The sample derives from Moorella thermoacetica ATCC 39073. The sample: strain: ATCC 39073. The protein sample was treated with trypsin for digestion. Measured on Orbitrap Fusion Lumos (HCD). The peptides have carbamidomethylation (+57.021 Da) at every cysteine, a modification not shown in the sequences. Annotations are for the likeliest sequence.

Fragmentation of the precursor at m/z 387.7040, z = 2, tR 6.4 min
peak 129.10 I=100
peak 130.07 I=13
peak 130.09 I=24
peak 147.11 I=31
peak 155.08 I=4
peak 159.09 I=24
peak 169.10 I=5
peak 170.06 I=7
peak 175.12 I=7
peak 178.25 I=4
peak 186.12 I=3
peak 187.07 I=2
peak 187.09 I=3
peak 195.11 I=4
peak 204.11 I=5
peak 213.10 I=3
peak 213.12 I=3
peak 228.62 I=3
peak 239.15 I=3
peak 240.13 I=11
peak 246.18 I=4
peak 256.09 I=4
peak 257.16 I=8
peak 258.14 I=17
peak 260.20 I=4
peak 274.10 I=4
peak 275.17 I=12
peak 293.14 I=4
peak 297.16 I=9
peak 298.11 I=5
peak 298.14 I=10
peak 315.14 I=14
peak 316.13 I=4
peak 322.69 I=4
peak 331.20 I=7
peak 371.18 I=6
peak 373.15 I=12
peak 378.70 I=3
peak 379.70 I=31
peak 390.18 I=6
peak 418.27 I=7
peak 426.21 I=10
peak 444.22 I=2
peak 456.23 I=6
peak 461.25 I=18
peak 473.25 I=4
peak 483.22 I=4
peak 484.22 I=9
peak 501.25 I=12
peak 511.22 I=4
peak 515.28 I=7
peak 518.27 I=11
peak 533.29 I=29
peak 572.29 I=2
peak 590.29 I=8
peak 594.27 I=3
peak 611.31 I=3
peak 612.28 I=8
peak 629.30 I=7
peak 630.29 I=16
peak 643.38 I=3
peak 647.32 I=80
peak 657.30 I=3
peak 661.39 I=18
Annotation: {"147.11": "y1", "246.18": "y2", "129.10": "y1-H2O", "130.09": "y1-NH3", "629.30": "y6-NH3", "511.22": "b5-H2O", "378.70": "precursor-H2O 2+"}
Sequence: QAEAEVK
Match probability: 90%
Modified residues: none | Calculated monoisotopic mass: 773.3919 Da | Explained intensity: 25% | Backbone bonds with an ion: 2 of 6 | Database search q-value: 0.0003 | Measured neutral mass: 773.393 Da | Residues the ladder does not order: Q1-E5